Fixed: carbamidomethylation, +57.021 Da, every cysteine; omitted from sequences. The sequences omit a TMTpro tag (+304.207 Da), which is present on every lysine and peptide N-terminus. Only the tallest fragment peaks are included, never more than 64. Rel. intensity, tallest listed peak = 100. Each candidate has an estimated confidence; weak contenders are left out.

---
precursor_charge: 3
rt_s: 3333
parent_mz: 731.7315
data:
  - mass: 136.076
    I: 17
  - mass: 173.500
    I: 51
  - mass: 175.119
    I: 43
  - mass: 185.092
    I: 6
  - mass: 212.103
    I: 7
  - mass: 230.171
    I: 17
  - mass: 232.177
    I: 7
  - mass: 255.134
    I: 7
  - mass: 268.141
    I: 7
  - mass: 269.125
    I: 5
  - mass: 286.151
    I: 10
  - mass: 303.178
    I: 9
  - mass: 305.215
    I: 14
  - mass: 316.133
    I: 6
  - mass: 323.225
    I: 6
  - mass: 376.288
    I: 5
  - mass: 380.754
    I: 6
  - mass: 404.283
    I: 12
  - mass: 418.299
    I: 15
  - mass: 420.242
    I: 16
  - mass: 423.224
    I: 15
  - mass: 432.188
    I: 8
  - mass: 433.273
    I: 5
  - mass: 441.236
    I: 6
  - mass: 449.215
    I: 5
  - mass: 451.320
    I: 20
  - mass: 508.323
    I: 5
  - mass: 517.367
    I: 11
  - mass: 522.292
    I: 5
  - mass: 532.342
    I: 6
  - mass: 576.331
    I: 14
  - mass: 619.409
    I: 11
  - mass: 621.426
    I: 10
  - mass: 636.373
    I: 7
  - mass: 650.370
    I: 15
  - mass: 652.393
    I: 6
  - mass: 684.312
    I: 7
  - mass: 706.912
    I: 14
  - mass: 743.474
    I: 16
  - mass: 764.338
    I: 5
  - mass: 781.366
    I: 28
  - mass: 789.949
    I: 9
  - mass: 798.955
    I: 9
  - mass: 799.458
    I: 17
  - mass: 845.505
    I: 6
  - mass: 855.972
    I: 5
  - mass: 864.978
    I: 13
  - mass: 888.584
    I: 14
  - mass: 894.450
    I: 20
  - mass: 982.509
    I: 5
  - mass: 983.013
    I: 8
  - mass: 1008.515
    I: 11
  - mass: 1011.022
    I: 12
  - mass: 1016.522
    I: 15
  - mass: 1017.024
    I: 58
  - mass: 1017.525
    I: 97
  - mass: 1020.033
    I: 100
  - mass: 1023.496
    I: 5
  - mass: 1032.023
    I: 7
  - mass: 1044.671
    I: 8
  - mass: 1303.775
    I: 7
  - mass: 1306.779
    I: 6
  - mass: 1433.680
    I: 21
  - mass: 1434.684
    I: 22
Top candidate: VLSRPNAQELPSMYQR
Reliability: very high
Chemical formula: C89[13C]7H158N26[15N]2O28S; Precursor mass error: +1.4 ppm; Bond coverage: 10 of 15; Protein match: Prohibitin-2 (Phb2, Q5XIH7); Protein's organism: Rattus norvegicus; Precursor neutral mass: 2192.173 Da
Peak annotations: 136.076 [imm(Y)] | 175.119 [y1+] | 286.151 [y2-NH3+] | 303.178 [y2+] | 305.215 [tag ion] | 316.133 [int(PSM)] | 376.288 [a1+] | 380.754 [b4++] | 404.283 [b1+] | 449.215 [y3-NH3+] | 517.367 [b2+] | 650.370 [b9++] | 684.312 [y5+] | 706.912 [b10++] | 743.474 [b4-NH3+] | 764.338 [y6-NH3+] | 781.366 [y6+] | 789.949 [b12-H2O++] | 798.955 [b12++] | 799.458 [b12++ M+1] | 894.450 [y7+] | 1023.496 [y8+] | 1433.680 [y12+] | 1434.684 [y12+ M+1]

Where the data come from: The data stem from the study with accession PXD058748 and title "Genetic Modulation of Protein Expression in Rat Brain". The sample analysed here came from Rattus norvegicus. Recorded for this sample: material: whole brain. The protease used was trypsin. MS instrument: Orbitrap Fusion | fragmentation: HCD.